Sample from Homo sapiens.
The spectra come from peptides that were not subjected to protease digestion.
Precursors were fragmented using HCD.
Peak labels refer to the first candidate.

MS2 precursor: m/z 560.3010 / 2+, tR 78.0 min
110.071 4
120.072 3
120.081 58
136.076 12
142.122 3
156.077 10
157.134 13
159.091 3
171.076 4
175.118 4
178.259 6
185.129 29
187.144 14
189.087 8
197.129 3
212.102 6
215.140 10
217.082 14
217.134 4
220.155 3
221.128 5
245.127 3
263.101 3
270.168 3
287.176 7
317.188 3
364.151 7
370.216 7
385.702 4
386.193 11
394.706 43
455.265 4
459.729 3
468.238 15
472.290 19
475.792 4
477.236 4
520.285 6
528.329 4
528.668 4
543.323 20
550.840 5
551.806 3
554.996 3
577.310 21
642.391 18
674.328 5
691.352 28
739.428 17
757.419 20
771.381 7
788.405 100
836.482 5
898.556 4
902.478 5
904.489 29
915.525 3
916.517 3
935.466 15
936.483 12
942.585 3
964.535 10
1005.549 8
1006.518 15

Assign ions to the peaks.
y1 +R (175.118); y4 +PFT (520.285); y5 +G (577.310); y6 +N (691.352); y7 +P (788.405); y7++ (394.706); y8 +F (935.466); y8++ (468.238); y9 +A (1006.518); b2 +LA (185.129); y6-NH3 (674.328); y7-NH3 (771.381); y7-H2O++ (385.702); y7-NH3++ (386.193); y8-NH3++ (459.729); a2 (157.134); int. PN (212.102); int. FP-CO (217.134); int. FP (245.127); imm(F) (120.081)

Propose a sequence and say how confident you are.
LAFPNGPFTR [very strong, 99%]

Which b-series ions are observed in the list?
b2.

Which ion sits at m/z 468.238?
That's y8++ at m/z 468.238, in other words the last 8 residues (FPNGPFTR), charge 2+.

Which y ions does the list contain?
y1, y4, y5, y6, y7, y8 and y9.

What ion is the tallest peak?
m/z 788.405 is assigned as y7, that is, the last 7 residues (PNGPFTR), charge 1+.